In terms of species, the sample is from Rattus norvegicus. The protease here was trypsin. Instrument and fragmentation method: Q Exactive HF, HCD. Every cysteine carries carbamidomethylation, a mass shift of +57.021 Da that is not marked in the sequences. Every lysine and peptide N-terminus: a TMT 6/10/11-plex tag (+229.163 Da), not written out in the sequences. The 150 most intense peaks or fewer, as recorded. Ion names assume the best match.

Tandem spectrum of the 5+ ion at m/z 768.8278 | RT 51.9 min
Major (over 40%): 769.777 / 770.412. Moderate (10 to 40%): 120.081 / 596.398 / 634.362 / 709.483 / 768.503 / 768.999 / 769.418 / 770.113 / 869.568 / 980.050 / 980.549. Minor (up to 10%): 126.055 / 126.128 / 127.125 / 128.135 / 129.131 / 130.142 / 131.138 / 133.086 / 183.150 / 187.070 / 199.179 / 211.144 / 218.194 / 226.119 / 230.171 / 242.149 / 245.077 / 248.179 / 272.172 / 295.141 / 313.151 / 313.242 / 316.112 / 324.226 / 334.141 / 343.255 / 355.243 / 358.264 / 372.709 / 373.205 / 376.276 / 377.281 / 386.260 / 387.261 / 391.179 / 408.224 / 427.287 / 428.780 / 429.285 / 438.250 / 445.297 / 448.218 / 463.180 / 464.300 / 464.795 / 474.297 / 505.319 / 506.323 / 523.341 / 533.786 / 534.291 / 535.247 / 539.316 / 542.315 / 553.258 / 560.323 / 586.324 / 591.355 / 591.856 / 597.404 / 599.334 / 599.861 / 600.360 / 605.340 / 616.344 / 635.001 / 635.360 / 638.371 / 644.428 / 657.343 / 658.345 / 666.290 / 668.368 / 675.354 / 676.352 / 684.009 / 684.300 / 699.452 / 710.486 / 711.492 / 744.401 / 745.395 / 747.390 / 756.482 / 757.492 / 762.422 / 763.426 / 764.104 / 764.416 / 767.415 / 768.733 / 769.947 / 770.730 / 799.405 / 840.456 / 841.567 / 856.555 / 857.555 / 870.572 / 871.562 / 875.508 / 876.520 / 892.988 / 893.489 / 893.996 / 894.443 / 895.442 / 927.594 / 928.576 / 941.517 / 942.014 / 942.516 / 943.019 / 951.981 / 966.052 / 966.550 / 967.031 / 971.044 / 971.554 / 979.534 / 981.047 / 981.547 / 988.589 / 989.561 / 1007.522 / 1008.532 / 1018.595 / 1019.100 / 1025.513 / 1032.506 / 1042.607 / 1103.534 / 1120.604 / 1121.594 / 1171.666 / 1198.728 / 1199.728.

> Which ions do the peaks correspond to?
376.276 (y1 +K) | 505.319 (y2 +E) | 634.362 (y3 +E) | 762.422 (y4 +Q) | 875.508 (y5 +L) | 988.589 (y6 +I) | 1198.728 (y8 +PL) | 599.861 (y8 2+) | 892.988 (y14 2+) | 941.517 (y15 2+ +P) | 386.260 (b2 +GV) | 596.398 (b4 +PI) | 709.483 (b5 +I) | 856.555 (b6 +F) | 927.594 (b7 +A) | 1042.607 (b8 +D) | 1171.666 (b9 +E) | 980.050 (b14 2+) | 745.395 (y4-NH3) | 372.709 (y4-H2O 2+) | 373.205 (y4-NH3 2+) | 591.355 (y8-NH3 2+) | 971.044 (b14-H2O 2+) | 358.264 (a2) | 183.150 (PI-CO internal) | 187.070 (AD internal) | 211.144 (PI internal) | 242.149 (LQ internal) | 245.077 (DE internal) | 316.112 (ADE internal) | 324.226 (PII internal) | 334.141 (FAD internal) | 427.287 (SK-H2O internal) | 445.297 (SK internal) | 463.180 (FADE internal) | 542.315 (DSK-H2O internal) | 560.323 (DSK internal) | 675.354 (DDSK internal) | 120.081 (imm. F) | 230.171 (cleaved tag) | 126.128 (reporter ion) | 127.125 (reporter ion) | 128.135 (reporter ion) | 129.131 (reporter ion) | 130.142 (reporter ion) | 131.138 (reporter ion) | 377.281 (y1 M+1) | 387.261 (b2 M+1) | 506.323 (y2 M+1) | 591.856 (y8-NH3 2+ M+1) | 597.404 (b4 M+1) | 600.360 (y8 2+ M+1) | 635.360 (y3 M+1) | 676.352 (DDSK internal M+1) | 710.486 (b5 M+1) | 711.492 (b5 M+2) | 763.426 (y4 M+1) | 857.555 (b6 M+1) | 893.489 (y14 2+ M+1) | 893.996 (y14 2+ M+2) | 942.014 (y15 2+ M+1) | 942.516 (y15 2+ M+2) | 943.019 (y15 2+ M+3) | 971.554 (b14-H2O 2+ M+1) | 980.549 (b14 2+ M+1) | 981.047 (b14 2+ M+2) | 981.547 (b14 2+ M+3) | 1199.728 (y8 M+1)

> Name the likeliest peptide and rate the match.
GVPIIFADELDDSKPPPSSSMPLILQEEK (very strong, 99%)

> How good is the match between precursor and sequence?
The m/z calculates to 768.8250, so the error is +3.6 ppm.

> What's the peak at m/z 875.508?
The ion at m/z 875.508 is y5, corresponding to the last 5 residues (LQEEK), charge 1+.

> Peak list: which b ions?
b2, b4, b5, b6, b7, b8, b9 and b14.